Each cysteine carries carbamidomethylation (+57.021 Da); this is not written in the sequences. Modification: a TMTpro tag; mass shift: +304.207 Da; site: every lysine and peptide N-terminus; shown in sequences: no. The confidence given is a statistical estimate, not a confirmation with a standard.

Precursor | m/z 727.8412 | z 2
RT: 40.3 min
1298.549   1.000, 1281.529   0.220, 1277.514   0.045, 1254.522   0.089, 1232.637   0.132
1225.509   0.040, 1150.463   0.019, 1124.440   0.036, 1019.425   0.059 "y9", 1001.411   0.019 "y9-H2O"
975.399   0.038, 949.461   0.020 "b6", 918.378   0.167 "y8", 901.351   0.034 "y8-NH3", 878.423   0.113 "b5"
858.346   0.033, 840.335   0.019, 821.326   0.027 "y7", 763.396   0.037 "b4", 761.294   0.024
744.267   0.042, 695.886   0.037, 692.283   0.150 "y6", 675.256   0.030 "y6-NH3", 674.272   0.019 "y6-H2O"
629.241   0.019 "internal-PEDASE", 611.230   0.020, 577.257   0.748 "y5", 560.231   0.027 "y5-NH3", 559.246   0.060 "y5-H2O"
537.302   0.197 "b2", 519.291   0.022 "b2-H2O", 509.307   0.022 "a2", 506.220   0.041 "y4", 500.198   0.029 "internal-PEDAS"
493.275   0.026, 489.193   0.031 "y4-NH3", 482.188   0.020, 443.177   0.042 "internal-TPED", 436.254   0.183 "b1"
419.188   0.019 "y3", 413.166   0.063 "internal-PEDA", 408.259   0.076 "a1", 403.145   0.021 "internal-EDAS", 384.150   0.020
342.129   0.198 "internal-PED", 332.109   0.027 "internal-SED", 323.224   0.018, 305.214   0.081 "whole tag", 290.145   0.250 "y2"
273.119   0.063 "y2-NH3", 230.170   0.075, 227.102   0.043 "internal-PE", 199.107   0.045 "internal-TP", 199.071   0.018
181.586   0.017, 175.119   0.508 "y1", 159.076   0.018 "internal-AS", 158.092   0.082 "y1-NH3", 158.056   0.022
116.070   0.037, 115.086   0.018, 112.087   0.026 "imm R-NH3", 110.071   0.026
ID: MTPEDASEDR (prob. 0.99)
Error: -0.1 ppm
Share of listed intensity explained: 63%
Backbone bonds with an ion: 9 of 9
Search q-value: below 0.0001
Taxon: Mus musculus
Order not fixed by the main ion series: none

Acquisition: The sample under study is from Mus musculus. The digestion used trypsin. Acquisition instrument: Orbitrap Fusion Lumos.